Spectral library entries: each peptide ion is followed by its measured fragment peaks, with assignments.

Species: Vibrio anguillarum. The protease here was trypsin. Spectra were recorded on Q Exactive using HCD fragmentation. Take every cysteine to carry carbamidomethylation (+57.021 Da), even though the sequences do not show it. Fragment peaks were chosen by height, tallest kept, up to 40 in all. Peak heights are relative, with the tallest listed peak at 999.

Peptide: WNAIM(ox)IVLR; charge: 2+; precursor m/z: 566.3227
{86.097, 999} <imm. L/I>
{159.092, 630} <imm. W>
{120.081, 371}
{170.060, 254}
{129.102, 215}
{175.119, 189} <y1>
{284.103, 177} <b2-NH3>
{110.072, 168}
{84.081, 160}
{84.045, 130}
{214.098, 124}
{136.076, 120}
{130.065, 120}
{147.113, 113}
{132.081, 102}
{187.087, 96}
{187.144, 95}
{102.055, 88}
{104.053, 87} <imm. M>
{583.393, 81} <y5-CH4SO>
{101.071, 80}
{157.134, 75}
{301.130, 75} <b2>
{216.098, 73}
{201.124, 68}
{767.515, 66} <y7-CH4SO>
{173.129, 64}
{251.103, 57}
{130.086, 56}
{215.139, 55}
{133.043, 54}
{372.166, 53} <b3>
{310.119, 52}
{158.093, 48} <y1-NH3>
{185.165, 47}
{199.181, 45}
{159.113, 44}
{647.391, 44} <y5>
{500.358, 43} <y4>
{696.478, 42} <y6-CH4SO>
Estimated confidence: 0.99

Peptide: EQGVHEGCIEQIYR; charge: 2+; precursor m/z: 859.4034
{129.102, 999}
{175.119, 936} <y1>
{129.066, 593}
{297.119, 592} <b3-H2O>
{240.098, 563} <b2-H2O>
{267.109, 489} <int HE>
{315.130, 370} <b3>
{1167.544, 346} <y9>
{1038.503, 336} <y8>
{338.182, 250} <y2>
{533.247, 249} <b5-H2O>
{258.109, 243} <b2>
{368.193, 229}
{239.114, 227} <int HE-CO>
{158.092, 210} <y1-NH3>
{294.157, 200} <int GVH>
{249.098, 190} <int HE-H2O>
{136.076, 177} <imm. Y>
{579.325, 172} <y4>
{321.156, 162} <y2-NH3>
{652.806, 162} <y10^2>
{1305.609, 138}
{237.134, 128} <int VH>
{680.301, 123} <b6>
{662.290, 122} <b6-H2O>
{214.082, 118}
{147.076, 116}
{222.087, 115}
{276.146, 113}
{166.061, 73}
{451.266, 71} <y3>
{708.368, 69} <y5>
{821.453, 67} <y6>
{200.140, 67}
{155.093, 61}
{405.188, 61}
{505.252, 57}
{175.126, 56}
{194.093, 55}
{523.264, 49}
Estimated confidence: 0.99

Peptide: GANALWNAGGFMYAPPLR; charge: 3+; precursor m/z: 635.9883
{482.309, 999} <y4>
{136.076, 914} <imm. Y>
{716.409, 468} <y6>
{553.346, 440} <y5>
{157.134, 413} <int AL-CO>
{175.119, 362} <y1>
{159.092, 283} <imm. W>
{243.109, 257} <b3>
{465.282, 201} <y4-NH3>
{385.256, 194} <y3>
{186.087, 188} <int AN>
{241.658, 180} <y4^2>
{287.055, 178}
{314.146, 173} <b4>
{288.203, 169} <y2>
{158.093, 144} <y1-NH3>
{185.129, 137} <int AL>
{847.450, 125} <y7>
{286.151, 123} <a4>
{382.208, 118}
{267.116, 111}
{141.102, 105}
{207.113, 99} <int YA-CO>
{235.108, 84} <int YA>
{549.763, 84}
{422.276, 80}
{299.171, 79} <int NAL>
{147.113, 79}
{284.103, 74}
{325.224, 71}
{368.229, 64} <y3-NH3>
{427.231, 61} <b5>
{141.066, 60}
{464.299, 60} <y4-H2O>
{350.135, 59}
{326.208, 58}
{272.176, 58}
{170.060, 58}
{301.130, 57} <int WN>
{177.102, 56}
Estimated confidence: 0.99

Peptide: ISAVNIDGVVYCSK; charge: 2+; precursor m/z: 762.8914
{254.150, 999} <b3-H2O>
{183.113, 882} <b2-H2O>
{557.239, 459} <y4>
{394.175, 426} <y3>
{157.134, 380}
{143.118, 329} <int AV-CO>
{129.102, 296} <y1-H2O>
{927.425, 278} <y8>
{272.160, 272} <b3>
{201.123, 256} <b2>
{234.145, 237} <y2>
{656.308, 222} <y5>
{136.076, 219} <imm. Y>
{110.072, 210}
{173.129, 205} <a2>
{812.396, 204} <y7>
{214.119, 197} <int VN>
{200.139, 196} <int NI-CO>
{343.234, 190}
{228.134, 176} <int NI>
{258.145, 170} <int SAV>
{272.124, 170} <int DGV>
{285.156, 149} <int AVN>
{468.245, 149} <b5-NH3>
{171.113, 148} <int AV>
{1154.551, 147} <y10>
{147.113, 137} <y1>
{159.076, 122} <int SA>
{440.251, 115}
{371.192, 111} <int DGVV>
{209.129, 108}
{372.187, 104} <int SAVN>
{185.129, 99}
{175.119, 95}
{948.445, 83}
{485.272, 77} <b5>
{215.139, 72}
{155.118, 70}
{1040.511, 69} <y9>
{240.134, 68} <int SAV-H2O>
Estimated confidence: 0.99